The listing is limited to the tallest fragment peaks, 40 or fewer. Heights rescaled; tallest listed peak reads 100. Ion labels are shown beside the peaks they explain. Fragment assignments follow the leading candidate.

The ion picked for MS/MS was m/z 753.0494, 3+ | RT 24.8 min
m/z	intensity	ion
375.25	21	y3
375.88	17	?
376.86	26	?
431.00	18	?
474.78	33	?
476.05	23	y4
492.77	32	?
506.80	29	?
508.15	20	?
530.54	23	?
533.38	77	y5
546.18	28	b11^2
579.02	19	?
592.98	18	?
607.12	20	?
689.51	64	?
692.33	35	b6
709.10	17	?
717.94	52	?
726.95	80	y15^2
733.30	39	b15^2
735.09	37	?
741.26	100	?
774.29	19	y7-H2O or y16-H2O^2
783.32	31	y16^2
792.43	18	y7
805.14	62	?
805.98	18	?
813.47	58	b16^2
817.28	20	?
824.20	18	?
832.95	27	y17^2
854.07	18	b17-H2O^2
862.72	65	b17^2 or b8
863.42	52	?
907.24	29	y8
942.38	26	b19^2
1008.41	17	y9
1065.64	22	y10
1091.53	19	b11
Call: DKHVIVIGGGDTGTDC[Carbamidomethyl]VGTSIR
Conf.: confident
PTMs: carbamidomethylation on C16 | Calculated monoisotopic mass: 2256.1168 Da | Mass error: +4.2 ppm | Share of listed intensity explained: 48% | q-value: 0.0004 | Source protein: Glutamate synthase (NADH) small subunit (C8U37_10540, A0A2T5IMU9) | Neutral mass: 2256.126 Da | Residues whose order the peaks leave open: D1-I5, G8-D11, S20-R22

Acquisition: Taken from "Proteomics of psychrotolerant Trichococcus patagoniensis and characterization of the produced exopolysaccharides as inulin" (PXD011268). Taxon: Trichococcus patagoniensis. Experimental condition: strain: DSM 18806T; material: cells; treatment: growth at 30 °C; extract: French press lysate, in-gel tryptic digest; fraction: gel slice b. Digestion: trypsin. Run on LTQ Orbitrap, fragmented with CID. MS2 resolution: low (0.5 m/z tolerance).